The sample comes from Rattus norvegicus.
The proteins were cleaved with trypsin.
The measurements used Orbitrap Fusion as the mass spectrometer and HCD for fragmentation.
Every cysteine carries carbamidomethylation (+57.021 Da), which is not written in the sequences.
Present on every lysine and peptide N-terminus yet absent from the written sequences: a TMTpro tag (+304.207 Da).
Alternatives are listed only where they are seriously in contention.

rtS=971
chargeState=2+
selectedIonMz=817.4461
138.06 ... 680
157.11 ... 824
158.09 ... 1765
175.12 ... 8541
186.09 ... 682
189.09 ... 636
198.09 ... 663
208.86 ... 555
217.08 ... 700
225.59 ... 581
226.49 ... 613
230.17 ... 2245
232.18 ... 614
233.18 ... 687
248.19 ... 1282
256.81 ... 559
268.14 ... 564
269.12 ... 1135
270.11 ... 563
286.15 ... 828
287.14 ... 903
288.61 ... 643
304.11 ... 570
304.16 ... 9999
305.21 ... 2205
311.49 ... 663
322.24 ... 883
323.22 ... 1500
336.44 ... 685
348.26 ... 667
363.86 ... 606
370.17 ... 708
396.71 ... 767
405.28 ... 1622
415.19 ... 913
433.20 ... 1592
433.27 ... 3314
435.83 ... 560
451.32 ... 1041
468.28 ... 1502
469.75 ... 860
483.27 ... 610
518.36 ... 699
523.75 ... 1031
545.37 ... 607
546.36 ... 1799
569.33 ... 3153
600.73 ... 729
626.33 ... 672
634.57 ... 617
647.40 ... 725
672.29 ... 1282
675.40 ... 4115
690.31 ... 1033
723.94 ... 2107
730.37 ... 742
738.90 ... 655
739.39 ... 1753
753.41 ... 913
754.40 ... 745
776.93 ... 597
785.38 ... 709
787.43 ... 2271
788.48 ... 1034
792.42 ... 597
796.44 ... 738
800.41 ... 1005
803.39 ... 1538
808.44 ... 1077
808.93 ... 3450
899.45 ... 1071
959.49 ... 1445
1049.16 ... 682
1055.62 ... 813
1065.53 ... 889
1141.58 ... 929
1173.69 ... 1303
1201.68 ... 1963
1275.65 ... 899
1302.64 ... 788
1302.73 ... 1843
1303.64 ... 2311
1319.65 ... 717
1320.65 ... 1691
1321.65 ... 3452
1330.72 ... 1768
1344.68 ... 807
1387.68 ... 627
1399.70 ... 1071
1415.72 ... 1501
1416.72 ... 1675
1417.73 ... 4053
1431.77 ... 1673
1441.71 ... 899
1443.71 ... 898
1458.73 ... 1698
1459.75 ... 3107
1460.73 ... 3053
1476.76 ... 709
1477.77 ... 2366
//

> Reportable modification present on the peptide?
No reportable modification.

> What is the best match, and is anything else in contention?
QLELRQEEER
Confidence: confident, 99%

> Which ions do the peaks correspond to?
157.11  y1-H2O
158.09  y1-NH3
175.12  y1
286.15  y2-H2O
287.14  y2-NH3
304.16  y2
305.21  cleaved tag
405.28  a1
415.19  y3-H2O
433.20  y3
433.27  b1
518.36  a2
546.36  b2
647.40  a3
672.29  y5-H2O
675.40  b3
690.31  y5
788.48  b4
808.44  parent-H2O^2
808.93  parent-NH3^2
959.49  y7
1055.62  b6-NH3
1173.69  a7
1201.68  b7
1302.73  a8
1330.72  b8

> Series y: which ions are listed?
y1, y2, y3, y5 and y7.

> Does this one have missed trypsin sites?
Number missed: 1, directly after R5.